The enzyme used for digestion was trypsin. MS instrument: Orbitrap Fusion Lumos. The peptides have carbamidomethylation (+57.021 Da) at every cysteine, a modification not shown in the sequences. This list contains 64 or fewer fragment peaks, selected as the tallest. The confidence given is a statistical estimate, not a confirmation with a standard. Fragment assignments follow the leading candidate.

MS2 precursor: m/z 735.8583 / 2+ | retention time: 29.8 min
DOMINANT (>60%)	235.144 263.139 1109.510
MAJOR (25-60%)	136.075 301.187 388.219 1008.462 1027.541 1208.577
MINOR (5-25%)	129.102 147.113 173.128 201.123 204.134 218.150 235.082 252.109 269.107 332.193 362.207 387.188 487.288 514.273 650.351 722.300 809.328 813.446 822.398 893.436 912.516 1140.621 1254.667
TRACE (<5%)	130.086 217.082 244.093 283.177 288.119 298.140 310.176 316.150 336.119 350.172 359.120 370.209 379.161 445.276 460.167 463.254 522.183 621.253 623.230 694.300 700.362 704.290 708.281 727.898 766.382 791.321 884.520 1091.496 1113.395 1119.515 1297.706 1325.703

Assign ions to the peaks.
a2 235.144
b2 263.139
y11 1109.510
y3 301.187
y4 388.219
immonium Y 136.075
y12 1208.577
y10 1008.462
y8 822.398
y9 893.436
y6 650.351
y1 147.113
y5 487.288
VT internal 201.123
y1-H2O 129.102
b3 362.207
y2 204.134
VTDA internal 387.188
VT-CO internal 173.128
y4-H2O 370.209
TDA internal 288.119
VTD internal 316.150
y3-H2O 283.177
y1-NH3 130.086
VTD-H2O internal 298.140
y11-H2O 1091.496
b4 463.254
DAGD internal 359.120
DAG internal 244.093
YVS internal 350.172
GDY internal 336.119
TD internal 217.082

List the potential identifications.
#1 VYVTDAGDYVSPGK (prob. 99%)

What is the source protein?
Hypothetical lipoprotein (Fjoh_1874, A5FIR7), residues 338 to 351.